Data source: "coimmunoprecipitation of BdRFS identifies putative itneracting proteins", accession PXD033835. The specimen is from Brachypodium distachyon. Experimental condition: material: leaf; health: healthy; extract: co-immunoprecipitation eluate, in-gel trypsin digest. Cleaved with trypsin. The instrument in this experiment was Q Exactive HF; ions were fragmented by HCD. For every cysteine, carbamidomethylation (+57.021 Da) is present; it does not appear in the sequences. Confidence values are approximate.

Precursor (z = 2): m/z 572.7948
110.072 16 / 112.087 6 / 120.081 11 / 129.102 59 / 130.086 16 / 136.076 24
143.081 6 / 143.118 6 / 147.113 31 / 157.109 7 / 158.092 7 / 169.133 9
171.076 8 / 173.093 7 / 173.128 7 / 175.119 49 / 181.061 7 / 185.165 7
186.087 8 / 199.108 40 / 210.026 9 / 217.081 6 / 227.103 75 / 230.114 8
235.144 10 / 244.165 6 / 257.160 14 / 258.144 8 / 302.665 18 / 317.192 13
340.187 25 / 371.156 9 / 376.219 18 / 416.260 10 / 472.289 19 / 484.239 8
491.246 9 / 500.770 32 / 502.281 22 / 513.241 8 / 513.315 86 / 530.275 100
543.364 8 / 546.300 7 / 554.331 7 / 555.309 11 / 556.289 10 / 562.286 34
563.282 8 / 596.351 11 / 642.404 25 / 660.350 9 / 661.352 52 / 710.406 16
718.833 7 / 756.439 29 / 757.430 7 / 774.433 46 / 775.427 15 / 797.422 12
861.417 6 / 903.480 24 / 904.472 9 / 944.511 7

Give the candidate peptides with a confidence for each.
  GSPEIVADTQK (99%)

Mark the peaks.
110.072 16 ? / 112.087 6 ? / 120.081 11 ? / 129.102 59 y1-H2O+ / 130.086 16 y1-NH3+ / 136.076 24 ?
143.081 6 ? / 143.118 6 ? / 147.113 31 y1+ / 157.109 7 ? / 158.092 7 ? / 169.133 9 ?
171.076 8 ? / 173.093 7 ? / 173.128 7 ? / 175.119 49 ? / 181.061 7 ? / 185.165 7 ?
186.087 8 ? / 199.108 40 ? / 210.026 9 ? / 217.081 6 ? / 227.103 75 ? / 230.114 8 ?
235.144 10 ? / 244.165 6 ? / 257.160 14 y2-H2O+ / 258.144 8 y2-NH3+ / 302.665 18 ? / 317.192 13 ?
340.187 25 internal-PEI / 371.156 9 b4+ / 376.219 18 y3+ / 416.260 10 ? / 472.289 19 ? / 484.239 8 b5+
491.246 9 y4+ / 500.770 32 y9++ / 502.281 22 ? / 513.241 8 ? / 513.315 86 ? / 530.275 100 ?
543.364 8 ? / 546.300 7 ? / 554.331 7 ? / 555.309 11 ? / 556.289 10 ? / 562.286 34 y5+
563.282 8 ? / 596.351 11 ? / 642.404 25 ? / 660.350 9 ? / 661.352 52 y6+ / 710.406 16 ?
718.833 7 ? / 756.439 29 ? / 757.430 7 ? / 774.433 46 y7+ / 775.427 15 ? / 797.422 12 ?
861.417 6 ? / 903.480 24 y8+ / 904.472 9 ? / 944.511 7 ?

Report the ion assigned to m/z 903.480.
Identity of m/z 903.480: y8+ - the last 8 residues (EIVADTQK), charge 1+.

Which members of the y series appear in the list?
y1, y3, y4, y5, y6, y7, y8 and y9.

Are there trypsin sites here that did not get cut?
It has none.

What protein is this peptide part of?
Sucrose transport protein SUT2 (LOC100836690, I1IFZ7), residues 312 to 322.